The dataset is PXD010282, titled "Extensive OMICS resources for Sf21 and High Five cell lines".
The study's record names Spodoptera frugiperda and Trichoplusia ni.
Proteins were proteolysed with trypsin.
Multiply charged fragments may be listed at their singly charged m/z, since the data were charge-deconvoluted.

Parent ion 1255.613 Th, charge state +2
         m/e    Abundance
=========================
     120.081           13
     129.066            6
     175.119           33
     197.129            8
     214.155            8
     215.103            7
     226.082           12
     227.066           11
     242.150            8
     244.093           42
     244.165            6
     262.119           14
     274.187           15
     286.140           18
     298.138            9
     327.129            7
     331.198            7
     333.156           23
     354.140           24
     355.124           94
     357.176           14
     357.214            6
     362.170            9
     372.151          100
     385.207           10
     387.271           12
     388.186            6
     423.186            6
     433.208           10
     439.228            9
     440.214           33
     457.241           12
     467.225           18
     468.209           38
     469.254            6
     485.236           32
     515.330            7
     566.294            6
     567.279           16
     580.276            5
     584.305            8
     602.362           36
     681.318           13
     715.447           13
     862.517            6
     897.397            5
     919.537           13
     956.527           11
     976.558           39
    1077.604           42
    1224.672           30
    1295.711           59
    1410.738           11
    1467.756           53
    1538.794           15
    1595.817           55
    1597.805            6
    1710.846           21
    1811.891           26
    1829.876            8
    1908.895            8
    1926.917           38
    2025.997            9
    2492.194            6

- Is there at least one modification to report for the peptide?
  Yes, this peptide has deamidation on N8.

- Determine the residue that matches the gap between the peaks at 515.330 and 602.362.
  With a residue mass of 87.032, serine (S) matches the gap of 87.032.

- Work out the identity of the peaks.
  y_1+	175.119
y_2+	274.187
y_3+	387.271
y_4+	515.330
y_5+	602.362
y_6+	715.447
y_7+	862.517
y_8+	919.537
y_9+	976.558
y_10+	1077.604
y_11+	1224.672
y_12+	1295.711
y_13+	1410.738
y_14+	1467.756
y_15+	1538.794
y_16+	1595.817
y_17+	1710.846
y_18+	1811.891
y_19+	1926.917
y_20+	2025.997
b_2+	244.093
b_3+	372.151
b_4+	485.236
b_5+	584.305
b_2-H2O+	226.082
b_2-NH3+	227.066
b_3-H2O+	354.140
b_3-NH3+	355.124
b_4-H2O+	467.225
b_4-NH3+	468.209
b_5-H2O+	566.294
b_5-NH3+	567.279
b_6-H2O+	681.318
b_8-H2O+	897.397
a_4+	457.241
internal-GA	129.066
internal-QI-CO	214.155
internal-VD	215.103
internal-QI	242.150
internal-GGF	262.119
internal-DQI	357.176
imm F	120.081

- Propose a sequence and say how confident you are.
  QDQIVDTN(deam)GAGDAFTGGFISQIVR
Chance of being right: 0.99
Alternative assignments: -

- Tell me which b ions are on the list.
  b2, b3, b4 and b5.

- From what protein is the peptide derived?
  Adenosine kinase (LOC118271573, A0A9R0D7Q2, Spodoptera frugiperda), residues 298 to 321 (not unique: other genes encoding it, 1).

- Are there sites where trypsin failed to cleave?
  No missed sites.